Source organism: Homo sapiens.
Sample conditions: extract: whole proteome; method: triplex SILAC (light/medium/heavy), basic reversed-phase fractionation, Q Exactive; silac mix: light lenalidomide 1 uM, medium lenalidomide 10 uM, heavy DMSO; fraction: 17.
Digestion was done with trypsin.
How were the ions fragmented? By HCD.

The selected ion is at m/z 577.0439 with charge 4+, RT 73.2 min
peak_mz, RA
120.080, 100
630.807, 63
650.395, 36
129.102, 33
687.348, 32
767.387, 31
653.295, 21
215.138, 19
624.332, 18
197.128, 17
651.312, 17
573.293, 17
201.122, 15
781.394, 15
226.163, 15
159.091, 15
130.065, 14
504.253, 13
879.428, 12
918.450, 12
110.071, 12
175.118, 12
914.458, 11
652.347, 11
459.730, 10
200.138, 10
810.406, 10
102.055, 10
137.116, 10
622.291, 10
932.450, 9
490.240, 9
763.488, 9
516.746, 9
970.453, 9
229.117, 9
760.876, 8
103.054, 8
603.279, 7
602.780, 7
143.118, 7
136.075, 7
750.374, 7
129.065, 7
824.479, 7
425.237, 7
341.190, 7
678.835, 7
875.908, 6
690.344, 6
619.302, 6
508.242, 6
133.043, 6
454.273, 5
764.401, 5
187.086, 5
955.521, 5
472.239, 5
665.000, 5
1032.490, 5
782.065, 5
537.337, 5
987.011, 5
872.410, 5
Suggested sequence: EIAKLDDFLDLNHKYWER, probability 99%
Mods: none
Theoretical neutral mass: 2304.1539 Da
Error: -3.2 ppm
Cleavages seen: 12 of 17
Neutral mass: 2304.146 Da
Order not fixed by the main ion series: E1-K4, W16-E17
Peak assignments: y1 at 175.12, y3 at 490.24, y4 at 653.30, y5 at 781.39, y6 at 918.45, y6++ at 459.73, y7 at 1032.49, y7++ at 516.75, y8++ at 573.29, y9++ at 630.81, y10++ at 687.35, y11++ at 760.88, y13++ at 875.91, y14++ at 932.45, y7-NH3++ at 508.24, y9-NH3++ at 622.29, y10-NH3++ at 678.84, b4-NH3 at 425.24, b5-H2O at 537.34, b7-H2O at 767.39, b8-H2O at 914.46, a1 at 102.06, a2 at 215.14, internal AK at 200.14, internal LD-CO at 201.12, internal LD at 229.12, internal KLDD at 472.24, imm(H) at 110.07, imm(F) at 120.08, imm(Y) at 136.08, imm(W) at 159.09